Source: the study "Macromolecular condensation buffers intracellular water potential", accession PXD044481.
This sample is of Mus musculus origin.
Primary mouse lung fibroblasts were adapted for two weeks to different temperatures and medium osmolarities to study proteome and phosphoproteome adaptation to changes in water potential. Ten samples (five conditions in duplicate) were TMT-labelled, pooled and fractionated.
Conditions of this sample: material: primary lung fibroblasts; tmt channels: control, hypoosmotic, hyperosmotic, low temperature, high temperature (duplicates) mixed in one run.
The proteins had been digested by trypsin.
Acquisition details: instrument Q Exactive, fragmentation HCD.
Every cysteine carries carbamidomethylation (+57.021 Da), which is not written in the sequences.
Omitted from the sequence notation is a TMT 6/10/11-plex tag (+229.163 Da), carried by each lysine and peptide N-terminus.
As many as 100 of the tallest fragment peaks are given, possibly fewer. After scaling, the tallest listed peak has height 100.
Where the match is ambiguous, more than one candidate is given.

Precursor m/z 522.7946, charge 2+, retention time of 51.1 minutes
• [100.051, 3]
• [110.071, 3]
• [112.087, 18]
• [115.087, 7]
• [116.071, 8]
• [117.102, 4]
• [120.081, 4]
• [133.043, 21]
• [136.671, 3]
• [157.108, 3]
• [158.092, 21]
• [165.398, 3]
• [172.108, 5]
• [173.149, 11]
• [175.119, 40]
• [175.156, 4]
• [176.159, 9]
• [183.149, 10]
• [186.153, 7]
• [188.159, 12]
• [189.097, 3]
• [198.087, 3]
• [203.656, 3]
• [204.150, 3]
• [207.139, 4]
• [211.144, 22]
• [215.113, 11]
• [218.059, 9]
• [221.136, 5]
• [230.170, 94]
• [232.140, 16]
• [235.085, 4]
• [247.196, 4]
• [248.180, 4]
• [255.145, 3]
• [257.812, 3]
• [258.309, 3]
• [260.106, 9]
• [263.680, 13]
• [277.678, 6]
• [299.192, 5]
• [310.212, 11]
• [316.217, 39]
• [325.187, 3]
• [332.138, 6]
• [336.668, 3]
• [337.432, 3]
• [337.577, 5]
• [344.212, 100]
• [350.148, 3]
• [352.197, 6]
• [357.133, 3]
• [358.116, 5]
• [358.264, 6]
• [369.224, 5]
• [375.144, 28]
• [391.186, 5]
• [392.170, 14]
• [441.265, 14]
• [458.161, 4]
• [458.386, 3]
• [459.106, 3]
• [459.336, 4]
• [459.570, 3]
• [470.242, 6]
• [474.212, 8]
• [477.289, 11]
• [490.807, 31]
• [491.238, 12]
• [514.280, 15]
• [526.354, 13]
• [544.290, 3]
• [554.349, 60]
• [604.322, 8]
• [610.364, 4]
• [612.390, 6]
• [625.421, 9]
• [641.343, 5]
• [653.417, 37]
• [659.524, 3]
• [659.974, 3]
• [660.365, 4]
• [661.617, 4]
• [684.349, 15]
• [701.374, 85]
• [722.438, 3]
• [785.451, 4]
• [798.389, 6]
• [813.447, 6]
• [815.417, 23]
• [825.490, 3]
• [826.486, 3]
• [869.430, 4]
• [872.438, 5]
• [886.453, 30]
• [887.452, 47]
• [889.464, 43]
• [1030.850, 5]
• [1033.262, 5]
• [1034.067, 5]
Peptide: NPLVCGR (confident)
PTMs: only the fixed ones
Molecular formula: C41[13C]4H78N13[15N]O12S
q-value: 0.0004
Species: Mus musculus
Annotated peaks: 112.087 imm. R-NH3, 133.043 imm. C(cam), 157.108 y1-H2O, 158.092 y1-NH3, 175.119 y1, 183.149 internal PL-CO, 211.144 internal PL, 215.113 y2-NH3, 218.059 internal CG, 230.170 intact tag, 232.140 y2, 260.106 internal VC, 310.212 internal PLV, 316.217 a1, 344.212 b1, 375.144 y3-NH3, 392.170 y3, 441.265 b2, 470.242 internal PLVC, 474.212 y4-NH3, 491.238 y4, 514.280 p-NH3++, 526.354 a3, 554.349 b3, 604.322 y5, 625.421 a4, 653.417 b4, 684.349 y6-NH3, 701.374 y6, 785.451 a5, 813.447 b5